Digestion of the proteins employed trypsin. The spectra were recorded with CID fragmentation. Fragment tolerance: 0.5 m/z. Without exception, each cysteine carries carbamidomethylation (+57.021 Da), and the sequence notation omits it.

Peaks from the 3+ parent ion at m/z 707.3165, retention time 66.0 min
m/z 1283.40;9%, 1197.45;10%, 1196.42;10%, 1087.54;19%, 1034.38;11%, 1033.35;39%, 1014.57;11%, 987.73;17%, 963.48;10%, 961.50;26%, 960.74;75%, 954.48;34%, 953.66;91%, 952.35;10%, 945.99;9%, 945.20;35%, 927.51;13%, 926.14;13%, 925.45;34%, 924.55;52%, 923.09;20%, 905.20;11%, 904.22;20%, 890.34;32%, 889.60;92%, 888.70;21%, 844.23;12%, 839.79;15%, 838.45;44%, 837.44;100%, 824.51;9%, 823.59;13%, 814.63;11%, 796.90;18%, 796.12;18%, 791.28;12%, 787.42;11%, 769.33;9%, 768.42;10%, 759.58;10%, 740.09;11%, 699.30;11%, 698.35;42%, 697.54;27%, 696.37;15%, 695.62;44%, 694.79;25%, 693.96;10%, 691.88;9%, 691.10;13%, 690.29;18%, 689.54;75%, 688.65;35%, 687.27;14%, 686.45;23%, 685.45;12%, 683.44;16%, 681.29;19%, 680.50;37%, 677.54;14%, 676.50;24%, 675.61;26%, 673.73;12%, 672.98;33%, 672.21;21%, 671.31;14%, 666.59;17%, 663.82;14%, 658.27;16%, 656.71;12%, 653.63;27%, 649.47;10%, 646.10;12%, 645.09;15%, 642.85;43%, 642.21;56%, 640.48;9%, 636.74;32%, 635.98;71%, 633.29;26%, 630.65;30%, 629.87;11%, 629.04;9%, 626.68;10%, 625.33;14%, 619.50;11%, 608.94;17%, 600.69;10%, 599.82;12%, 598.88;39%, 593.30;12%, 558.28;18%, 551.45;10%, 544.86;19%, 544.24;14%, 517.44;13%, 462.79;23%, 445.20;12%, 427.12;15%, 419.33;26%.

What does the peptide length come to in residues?
It contains 18 residues.

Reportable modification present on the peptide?
The answer is no.

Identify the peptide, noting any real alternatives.
1) KDDDDSDIEYSPFFGIEK (99%)

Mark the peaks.
y7 (837.44), b11^2 (642.21), y8 (924.55), y7 isotope (838.45), b10^2 (598.88), b9 (1033.35), y8 isotope (925.45), b16^2 (923.09), b8 (904.22), y9 (1087.54), y10^2 (608.94), y9^2 (544.24), b9^2 (517.44), y5 (593.30), b7 (791.28), b9 isotope (1034.38), b8 isotope (905.20), b10 (1196.42), b11 (1283.40)

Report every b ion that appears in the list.
b7, b8, b9, b10, b11 and b16.